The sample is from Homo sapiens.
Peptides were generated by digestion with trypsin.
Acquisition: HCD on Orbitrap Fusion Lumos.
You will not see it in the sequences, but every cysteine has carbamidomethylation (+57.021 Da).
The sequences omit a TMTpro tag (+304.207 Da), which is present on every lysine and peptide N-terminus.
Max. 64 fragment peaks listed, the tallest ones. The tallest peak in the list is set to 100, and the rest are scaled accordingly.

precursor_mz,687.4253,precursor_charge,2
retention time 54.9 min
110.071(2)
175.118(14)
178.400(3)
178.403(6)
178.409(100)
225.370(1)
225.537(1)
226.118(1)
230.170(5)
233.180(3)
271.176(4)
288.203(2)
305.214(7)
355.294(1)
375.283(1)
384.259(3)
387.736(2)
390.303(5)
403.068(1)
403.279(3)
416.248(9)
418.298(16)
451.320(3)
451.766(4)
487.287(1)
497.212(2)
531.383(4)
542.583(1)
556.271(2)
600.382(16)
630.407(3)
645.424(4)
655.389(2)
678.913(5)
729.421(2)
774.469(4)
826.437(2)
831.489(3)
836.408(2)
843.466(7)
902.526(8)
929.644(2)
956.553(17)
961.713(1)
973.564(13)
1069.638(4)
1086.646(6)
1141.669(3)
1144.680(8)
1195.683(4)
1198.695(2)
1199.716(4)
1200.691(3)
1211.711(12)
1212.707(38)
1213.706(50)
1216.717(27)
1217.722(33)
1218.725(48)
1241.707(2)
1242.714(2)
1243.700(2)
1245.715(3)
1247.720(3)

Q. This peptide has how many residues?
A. The peptide has 10 residues.

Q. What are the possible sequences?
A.
1) IINEGAAILR (near certain, 99%)

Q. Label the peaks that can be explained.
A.
175.12 y1+
288.20 y2+
600.38 y6+
729.42 y7+
843.47 y8+
956.55 y9+
418.30 b1+
531.38 b2+
645.42 b3+
774.47 b4+
831.49 b5+
902.53 b6+
973.56 b7+
1086.65 b8+
271.18 y2-NH3+
384.26 y3-NH3+
826.44 y8-NH3+
390.30 a1+
678.91 precursor-NH3++
305.21 intact tag